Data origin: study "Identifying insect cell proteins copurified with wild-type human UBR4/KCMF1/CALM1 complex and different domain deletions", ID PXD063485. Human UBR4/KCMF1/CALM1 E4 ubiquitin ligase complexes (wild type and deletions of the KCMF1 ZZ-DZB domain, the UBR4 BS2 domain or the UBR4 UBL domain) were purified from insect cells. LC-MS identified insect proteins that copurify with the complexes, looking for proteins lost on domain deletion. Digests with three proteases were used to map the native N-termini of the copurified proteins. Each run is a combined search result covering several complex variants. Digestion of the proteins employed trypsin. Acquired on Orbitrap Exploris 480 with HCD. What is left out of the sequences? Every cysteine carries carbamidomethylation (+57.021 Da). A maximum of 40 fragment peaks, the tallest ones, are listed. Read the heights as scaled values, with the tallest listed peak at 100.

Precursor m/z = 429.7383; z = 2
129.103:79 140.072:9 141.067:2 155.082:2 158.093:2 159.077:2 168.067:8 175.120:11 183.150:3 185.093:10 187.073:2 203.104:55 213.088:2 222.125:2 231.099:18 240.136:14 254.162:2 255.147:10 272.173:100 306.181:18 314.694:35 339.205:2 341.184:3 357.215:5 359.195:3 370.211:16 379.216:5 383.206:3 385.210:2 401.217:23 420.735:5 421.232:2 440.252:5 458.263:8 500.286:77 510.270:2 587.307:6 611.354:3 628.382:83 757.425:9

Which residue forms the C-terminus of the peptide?
Arginine [R].

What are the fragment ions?
- y1 +R, 175.12
- y2 +P, 272.17
- y3 +E, 401.22
- y4 +V, 500.29
- y5 +K, 628.38
- y5++, 314.69
- y6 +E, 757.43
- y6++, 379.22
- b2 +TE, 231.10
- b3 +K, 359.20
- b4 +V, 458.26
- b5 +E, 587.31
- y1-NH3, 158.09
- y2-H2O, 254.16
- y2-NH3, 255.15
- y3-H2O, 383.21
- y5-NH3, 611.35
- y5-NH3++, 306.18
- y6-H2O++, 370.21
- b2-H2O, 213.09
- b3-H2O, 341.18
- b4-H2O, 440.25
- a2, 203.10
- precursor-H2O++, 420.74
- precursor-NH3++, 421.23
- internal EKV-H2O, 339.21
- internal EKV, 357.22

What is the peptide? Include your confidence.
1. TEKVEPR (confident)

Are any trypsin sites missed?
Yes: after K3 (1 in all).

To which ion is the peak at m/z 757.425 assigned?
For m/z 757.425, the assignment is y6: the last 6 residues (EKVEPR), charge 1+.